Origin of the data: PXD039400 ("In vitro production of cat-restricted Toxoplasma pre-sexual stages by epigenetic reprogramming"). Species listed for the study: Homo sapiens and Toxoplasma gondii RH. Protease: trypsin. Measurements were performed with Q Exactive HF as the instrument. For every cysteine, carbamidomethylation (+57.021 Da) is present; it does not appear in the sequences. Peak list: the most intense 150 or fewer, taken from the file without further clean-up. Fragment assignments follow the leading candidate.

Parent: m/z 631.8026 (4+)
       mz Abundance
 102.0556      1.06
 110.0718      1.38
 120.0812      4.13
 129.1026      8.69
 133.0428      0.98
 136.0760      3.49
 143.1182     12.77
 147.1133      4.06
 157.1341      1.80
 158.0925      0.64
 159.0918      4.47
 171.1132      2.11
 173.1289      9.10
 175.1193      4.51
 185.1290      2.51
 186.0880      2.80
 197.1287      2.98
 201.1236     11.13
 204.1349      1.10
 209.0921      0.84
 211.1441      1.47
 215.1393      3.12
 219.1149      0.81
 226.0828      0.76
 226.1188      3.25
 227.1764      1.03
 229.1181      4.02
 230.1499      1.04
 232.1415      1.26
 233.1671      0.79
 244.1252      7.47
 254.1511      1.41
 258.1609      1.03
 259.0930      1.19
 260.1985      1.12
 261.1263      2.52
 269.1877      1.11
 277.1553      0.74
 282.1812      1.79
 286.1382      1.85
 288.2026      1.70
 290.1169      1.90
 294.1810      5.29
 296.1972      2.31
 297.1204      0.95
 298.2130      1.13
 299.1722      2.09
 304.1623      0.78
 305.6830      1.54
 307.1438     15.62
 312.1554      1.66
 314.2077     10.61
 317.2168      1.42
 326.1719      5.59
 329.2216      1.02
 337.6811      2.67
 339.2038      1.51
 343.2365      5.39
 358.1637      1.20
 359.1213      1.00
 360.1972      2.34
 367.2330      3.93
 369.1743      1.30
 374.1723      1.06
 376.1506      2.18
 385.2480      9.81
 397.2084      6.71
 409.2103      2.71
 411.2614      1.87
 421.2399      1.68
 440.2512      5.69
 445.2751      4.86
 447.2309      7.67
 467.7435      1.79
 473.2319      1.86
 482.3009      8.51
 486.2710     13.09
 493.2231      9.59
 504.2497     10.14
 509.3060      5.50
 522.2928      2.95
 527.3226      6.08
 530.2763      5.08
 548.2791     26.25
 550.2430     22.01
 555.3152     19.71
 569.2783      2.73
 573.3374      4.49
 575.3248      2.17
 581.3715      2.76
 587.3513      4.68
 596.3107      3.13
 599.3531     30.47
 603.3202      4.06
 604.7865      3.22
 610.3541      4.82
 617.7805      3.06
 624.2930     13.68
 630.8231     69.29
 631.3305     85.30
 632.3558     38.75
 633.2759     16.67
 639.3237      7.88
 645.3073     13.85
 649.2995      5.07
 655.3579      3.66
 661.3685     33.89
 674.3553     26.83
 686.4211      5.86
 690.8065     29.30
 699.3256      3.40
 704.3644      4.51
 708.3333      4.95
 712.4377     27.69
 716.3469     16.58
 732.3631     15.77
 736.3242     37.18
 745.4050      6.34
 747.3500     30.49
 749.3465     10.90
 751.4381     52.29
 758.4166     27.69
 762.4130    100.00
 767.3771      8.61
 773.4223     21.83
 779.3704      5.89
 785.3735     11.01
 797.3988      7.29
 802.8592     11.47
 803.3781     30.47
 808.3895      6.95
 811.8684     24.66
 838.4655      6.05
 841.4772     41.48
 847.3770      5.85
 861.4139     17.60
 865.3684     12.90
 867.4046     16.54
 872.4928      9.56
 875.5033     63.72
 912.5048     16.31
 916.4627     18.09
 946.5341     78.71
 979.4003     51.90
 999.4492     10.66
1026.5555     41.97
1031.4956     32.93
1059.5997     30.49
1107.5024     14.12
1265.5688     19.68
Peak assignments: 147.1133 [y1], 307.1438 [y2], 493.2231 [y3], 550.2430 [y4], 736.3242 [y5], 865.3684 [y6], 979.4003 [y7], 1107.5024 [y8], 604.7865 [y9 2+], 1265.5688 [y10], 690.8065 [y11 2+], 747.3500 [y12 2+], 811.8684 [y13 2+], 999.4492 [y16 2+], 785.3735 [y19 3+], 171.1132 [b2], 286.1382 [b3], 527.3226 [b5], 674.3553 [b6], 337.6811 [b6 2+], 773.4223 [b7], 1031.4956 [b9], 129.1026 [y1-H2O], 290.1169 [y2-NH3], 624.2930 [y10-H2O 2+], 802.8592 [y13-H2O 2+], 397.2084 [b4-NH3], 509.3060 [b5-H2O], 610.3541 [b6-CH4SO], 838.4655 [b8-CH4SO], 143.1182 [a2], 358.1637 [internal VEE], 504.2497 [internal DKLM(ox)], 102.0556 [Imm-E], 133.0428 [Imm-C(cam)], 159.0918 [Imm-W]
Call: GIDKLM(ox)VEELDGTKNEWGWCK (confident)
Calculated monoisotopic mass: 2523.1774 Da; Intensity explained: 28%; Backbone bonds with an ion: 18 of 20; Organism: Toxoplasma gondii; Order taken from the database: G1-I2, K4-L5
Another precursor seems to contribute: SLLALTLTSQGR, charge 2, m/z 630.37; its peaks: 175.1193 [y1], 201.1236 [b2], 232.1415 [y2], 314.2077 [b3], 360.1972 [y3], 385.2480 [b4], 447.2309 [y4], 548.2791 [y5], 661.3685 [y6], 762.4130 [y7], 946.5341 [y9]